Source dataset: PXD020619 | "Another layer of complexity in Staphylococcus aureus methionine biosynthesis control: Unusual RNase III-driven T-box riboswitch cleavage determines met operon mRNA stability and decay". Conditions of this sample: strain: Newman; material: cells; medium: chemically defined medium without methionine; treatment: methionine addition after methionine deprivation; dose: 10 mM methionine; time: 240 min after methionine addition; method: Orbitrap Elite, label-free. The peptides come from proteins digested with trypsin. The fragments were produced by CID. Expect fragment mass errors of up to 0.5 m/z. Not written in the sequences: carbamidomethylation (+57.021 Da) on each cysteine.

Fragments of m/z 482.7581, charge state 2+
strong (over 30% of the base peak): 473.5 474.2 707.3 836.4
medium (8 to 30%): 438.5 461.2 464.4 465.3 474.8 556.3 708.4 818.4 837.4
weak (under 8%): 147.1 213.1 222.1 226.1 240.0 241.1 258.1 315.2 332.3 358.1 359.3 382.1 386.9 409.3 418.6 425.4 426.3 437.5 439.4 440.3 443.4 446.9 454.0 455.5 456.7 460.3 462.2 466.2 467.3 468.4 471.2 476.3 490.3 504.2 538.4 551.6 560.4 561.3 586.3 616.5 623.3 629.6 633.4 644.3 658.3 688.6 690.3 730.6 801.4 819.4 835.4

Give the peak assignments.
y1: 147.1
y3: 332.3
y4: 461.2
y5: 560.4
y6: 707.3
y7: 836.4
b2: 258.1
b4: 504.2
b5: 633.4
b7: 818.4
y6-NH3: 690.3
b2-H2O: 240.0
b7-NH3: 801.4
a4: 476.3
precursor-H2O++: 474.2
y5 M+1: 561.3
y6 M+1: 708.4
y7 M+1: 837.4

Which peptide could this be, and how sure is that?
1) KEFVENAK - confident, 99%

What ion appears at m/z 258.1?
The m/z 258.1 peak is b2, meaning the first 2 residues (KE), charge 1+.